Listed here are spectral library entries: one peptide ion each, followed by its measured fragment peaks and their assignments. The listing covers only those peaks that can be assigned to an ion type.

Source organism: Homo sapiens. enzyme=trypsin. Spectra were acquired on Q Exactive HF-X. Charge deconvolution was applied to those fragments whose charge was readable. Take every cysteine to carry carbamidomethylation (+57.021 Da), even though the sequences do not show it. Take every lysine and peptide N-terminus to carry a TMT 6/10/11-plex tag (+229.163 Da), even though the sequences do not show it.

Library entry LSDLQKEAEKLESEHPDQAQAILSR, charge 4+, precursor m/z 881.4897
101.071[7] (Imm-Q); 110.072[44] (Imm-H); 175.119[29] (y1); 230.171[100] (tag ion); 341.146[5] (internal PDQ);
343.255[6] (b1); 375.236[6] (y3); 545.315[16] (b3); 559.358[5] (y5); 687.418[6] (y6);
758.455[7] (y7); 886.514[19] (y8); 1001.541[8] (y9); 1098.593[8] (y10); 1235.652[9] (y11);
2072.229[11] (b12); 2260.309[12] (a14); 2288.304[38] (b14); 2397.368[29] (a15); 2425.364[33] (b15)
Reliability: very high, 99%